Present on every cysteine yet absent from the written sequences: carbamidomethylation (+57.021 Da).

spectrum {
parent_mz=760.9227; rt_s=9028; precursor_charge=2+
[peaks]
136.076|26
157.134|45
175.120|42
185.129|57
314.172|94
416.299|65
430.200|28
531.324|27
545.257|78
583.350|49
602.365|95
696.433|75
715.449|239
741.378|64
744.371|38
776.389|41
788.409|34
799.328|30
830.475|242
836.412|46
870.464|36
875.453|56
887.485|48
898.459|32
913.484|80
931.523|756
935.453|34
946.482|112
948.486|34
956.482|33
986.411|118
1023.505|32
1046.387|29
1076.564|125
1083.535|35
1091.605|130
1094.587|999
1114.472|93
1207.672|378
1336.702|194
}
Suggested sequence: ALELYTDIADIKR (near certain)
Mods: none
Backbone bonds with an ion: 10 of 12
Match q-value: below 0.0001
From protein: Clathrin heavy chain (BN1205_084360, B9PTE8)
Residues: 656-668
Species: Toxoplasma gondii
Observed mass: 1519.831 Da
Peak annotations:
ion	m/z
y1 +R	175.120
y3 +IK	416.299
y4 +D	531.324
y5 +A	602.365
y6 +I	715.449
y7 +D	830.475
y8 +T	931.523
y9 +Y	1094.587
y10 +L	1207.672
y11 +E	1336.702
b2 +AL	185.129
b3 +E	314.172
a2	157.134
Y immonium	136.076

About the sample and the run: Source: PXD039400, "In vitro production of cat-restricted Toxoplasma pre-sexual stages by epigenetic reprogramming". Species in the dataset: Homo sapiens and Toxoplasma gondii RH. The sample: strain: RH AP2XII-1 mAID / AP2XI-2 mAID; material: infected human foreskin fibroblast cells; genotype: AP2XII-1 and AP2XI-2 conditional double knockdown (auxin-inducible degron); treatment: indole-3-acetic acid (AP2 depletion); time: 48 h; medium: DMEM with 10% fetal bovine serum. Cleaved with trypsin. The spectra were recorded on Q Exactive HF.